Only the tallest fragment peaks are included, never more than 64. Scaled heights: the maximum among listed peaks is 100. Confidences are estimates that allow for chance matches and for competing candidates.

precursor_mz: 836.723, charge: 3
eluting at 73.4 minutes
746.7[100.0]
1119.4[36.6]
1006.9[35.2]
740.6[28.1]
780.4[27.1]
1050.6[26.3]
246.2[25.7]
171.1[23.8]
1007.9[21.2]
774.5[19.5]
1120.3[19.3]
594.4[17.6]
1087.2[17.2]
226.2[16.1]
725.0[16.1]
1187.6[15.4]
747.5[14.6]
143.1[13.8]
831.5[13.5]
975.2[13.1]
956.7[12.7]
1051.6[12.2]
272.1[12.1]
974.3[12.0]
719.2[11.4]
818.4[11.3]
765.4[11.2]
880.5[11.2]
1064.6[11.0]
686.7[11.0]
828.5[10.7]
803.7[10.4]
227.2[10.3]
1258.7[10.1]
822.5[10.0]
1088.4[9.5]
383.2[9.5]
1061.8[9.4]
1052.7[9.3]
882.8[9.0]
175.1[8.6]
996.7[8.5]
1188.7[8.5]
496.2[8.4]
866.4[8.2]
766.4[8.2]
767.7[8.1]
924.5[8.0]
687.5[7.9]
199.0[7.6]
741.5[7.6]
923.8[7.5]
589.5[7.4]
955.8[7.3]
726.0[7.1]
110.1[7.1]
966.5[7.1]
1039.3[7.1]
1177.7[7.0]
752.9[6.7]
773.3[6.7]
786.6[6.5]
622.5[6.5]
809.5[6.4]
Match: GLTPQTM(ox)YTQIAHGIDSAMDDAR 99%
PTMs: oxidation on M7 | Intensity explained: 50% | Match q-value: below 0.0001 | Observed mass: 2507.147 Da | Residues the ladder does not order: G1-L2, P4-Q5, Y8-Q10, G14-I15, S17-D21
Fragment annotation:
- immonium H, 110.1
- a2, 143.1
- b2, 171.1
- y1, 175.1
- y2, 246.2
- b3, 272.1
- y7++, 383.2
- y5-H2O, 589.5
- y11++, 594.4
- y13++, 686.7
- y20+++, 746.7
- y7, 765.4
- y21+++, 780.4
- y8, 880.5
- y16++, 882.8
- y17++, 955.8
- y18++, 1006.9
- y10, 1050.6
- y10 M+1, 1051.6
- y20++, 1119.4
- y11, 1187.6
- y11 M+1, 1188.7
- y12, 1258.7

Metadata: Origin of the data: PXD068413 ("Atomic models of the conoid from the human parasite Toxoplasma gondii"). Biological source: Toxoplasma gondii. The digestion used trypsin. Acquired on Orbitrap Eclipse. MS2 resolution: low (0.5 m/z tolerance).